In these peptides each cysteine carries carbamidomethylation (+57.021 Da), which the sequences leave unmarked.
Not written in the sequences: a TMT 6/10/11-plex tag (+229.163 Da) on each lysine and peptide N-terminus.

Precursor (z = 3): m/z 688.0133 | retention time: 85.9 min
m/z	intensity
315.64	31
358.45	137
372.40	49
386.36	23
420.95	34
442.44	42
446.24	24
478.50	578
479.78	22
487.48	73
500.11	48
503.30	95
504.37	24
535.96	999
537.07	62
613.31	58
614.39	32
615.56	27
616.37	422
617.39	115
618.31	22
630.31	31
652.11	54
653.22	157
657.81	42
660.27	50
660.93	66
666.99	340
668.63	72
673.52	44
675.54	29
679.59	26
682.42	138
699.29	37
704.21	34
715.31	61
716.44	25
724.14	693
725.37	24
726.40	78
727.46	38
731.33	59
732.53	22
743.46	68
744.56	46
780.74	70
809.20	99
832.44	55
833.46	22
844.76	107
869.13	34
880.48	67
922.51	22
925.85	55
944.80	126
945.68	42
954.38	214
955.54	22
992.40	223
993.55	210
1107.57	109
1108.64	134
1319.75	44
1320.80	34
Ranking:
1) RPFIPDDCTDLGAAER (0.99)
Mods: only the fixed ones; Theoretical neutral mass: 2061.0152 Da; Bonds covered: 11 of 15; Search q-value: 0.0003; Source protein: Pre-mRNA-splicing factor ISY1 (PAPYR_3572, A0ABQ8ULX5); Precursor neutral mass: 2061.018 Da; Residues whose order the peaks leave open: P2-I4, P5-D6, A14-E15
Fragment matches:
446.24  y4
503.30  y5 +G
616.37  y6 +L
731.33  y7 +D
832.44  y8 +T
992.40  y9 +C
1107.57  y10 +D
660.27  y12++ +PD
386.36  b1 +R
743.46  b4 +PFI
372.40  b4++
478.50  b6++ +PD
535.96  b7++ +D
724.14  b10++ +CTD
809.20  b12++ +LG
844.76  b13++ +A
944.80  b15++ +AE
358.45  a1
682.42  precursor-H2O+++
504.37  y5 isotope
617.39  y6 isotope
732.53  y7 isotope
833.46  y8 isotope

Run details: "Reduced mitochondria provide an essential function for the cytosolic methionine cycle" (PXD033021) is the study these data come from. Sampled organism(s): Paratrimastix pyriformis. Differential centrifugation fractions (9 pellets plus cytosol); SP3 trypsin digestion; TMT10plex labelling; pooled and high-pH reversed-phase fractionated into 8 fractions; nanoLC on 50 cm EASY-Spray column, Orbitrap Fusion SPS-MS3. Sample details: material: cells; tmt channels: differential centrifugation subcellular fractions (LOPIT). The peptides come from proteins digested with trypsin. The measurements used Orbitrap Fusion as the mass spectrometer and CID for fragmentation. MS2 resolution: low (0.5 m/z tolerance).